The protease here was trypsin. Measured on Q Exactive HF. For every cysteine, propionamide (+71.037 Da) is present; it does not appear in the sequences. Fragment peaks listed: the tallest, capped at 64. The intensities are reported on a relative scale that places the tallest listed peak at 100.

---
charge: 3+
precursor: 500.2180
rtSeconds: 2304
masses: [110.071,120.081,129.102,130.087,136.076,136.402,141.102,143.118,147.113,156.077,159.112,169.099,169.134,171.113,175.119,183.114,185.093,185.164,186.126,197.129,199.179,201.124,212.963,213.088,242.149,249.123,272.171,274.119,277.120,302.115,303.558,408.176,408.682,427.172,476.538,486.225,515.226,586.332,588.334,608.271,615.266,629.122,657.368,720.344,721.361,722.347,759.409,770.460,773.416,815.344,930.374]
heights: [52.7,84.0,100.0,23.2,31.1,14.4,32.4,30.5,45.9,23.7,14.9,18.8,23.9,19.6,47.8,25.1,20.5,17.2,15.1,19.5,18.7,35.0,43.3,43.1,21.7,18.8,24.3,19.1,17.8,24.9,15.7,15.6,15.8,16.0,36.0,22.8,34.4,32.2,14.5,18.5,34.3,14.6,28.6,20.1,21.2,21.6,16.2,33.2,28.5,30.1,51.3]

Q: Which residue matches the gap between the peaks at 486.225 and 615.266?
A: Delta = 129.041; match: glutamate (E) (residue mass 129.043).

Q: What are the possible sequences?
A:
#1 APDWVDAEECHR - near certain

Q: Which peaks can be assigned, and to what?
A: imm H = 110.071; a2 = 141.102; b2 = 169.099; y1 = 175.119; y6^2 = 408.176; y11^3 = 476.538; y3 = 486.225; y8^2 = 515.226; y9^2 = 608.271; y4 = 615.266; y6 = 815.344; y7 = 930.374